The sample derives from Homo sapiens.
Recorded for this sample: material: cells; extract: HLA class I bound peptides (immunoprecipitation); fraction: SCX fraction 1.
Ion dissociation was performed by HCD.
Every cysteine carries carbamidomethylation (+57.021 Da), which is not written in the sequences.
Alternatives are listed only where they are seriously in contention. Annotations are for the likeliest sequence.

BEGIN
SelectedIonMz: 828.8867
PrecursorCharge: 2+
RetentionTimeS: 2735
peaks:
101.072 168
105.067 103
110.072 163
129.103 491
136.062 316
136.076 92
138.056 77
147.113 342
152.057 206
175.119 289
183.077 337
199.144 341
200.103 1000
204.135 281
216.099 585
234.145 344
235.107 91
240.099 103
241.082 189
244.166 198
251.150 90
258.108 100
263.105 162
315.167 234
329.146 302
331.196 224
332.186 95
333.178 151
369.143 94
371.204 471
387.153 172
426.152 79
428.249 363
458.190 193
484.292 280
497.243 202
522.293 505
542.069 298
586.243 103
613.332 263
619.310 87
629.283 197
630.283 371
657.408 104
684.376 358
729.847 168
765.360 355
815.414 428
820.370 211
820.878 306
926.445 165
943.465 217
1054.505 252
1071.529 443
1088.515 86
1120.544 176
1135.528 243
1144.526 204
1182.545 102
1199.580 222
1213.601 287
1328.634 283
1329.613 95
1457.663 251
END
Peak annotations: 147.113 [y1], 234.145 [y2], 371.204 [y3], 484.292 [y4], 613.332 [y5], 684.376 [y6], 815.414 [y7], 943.465 [y8], 1071.529 [y9], 1199.580 [y10], 1328.634 [y11], 1457.663 [y12], 200.103 [b2], 329.146 [b3], 458.190 [b4], 586.243 [b5], 129.103 [y1-H2O], 926.445 [y8-NH3], 1054.505 [y9-NH3], 1182.545 [y10-NH3], 183.077 [b2-NH3], 820.370 [parent-NH3²⁺], 240.099 [internal QE-H2O], 251.150 [internal LH], 258.108 [internal QE], 369.143 [internal QEQ[Deamidated]-H2O], 387.153 [internal QEQ[Deamidated]], 101.072 [immonium Q], 110.072 [immonium H], 820.878 [parent-NH3²⁺ 13C]
Peptide matches:
  AQEQ[Deamidated]QQQMAELHSK: 99%
Molecular formula: C67H109N21O26S
Calculated mass: 1655.7573 Da
Explained intensity: 53%
Bond coverage: 12 of 13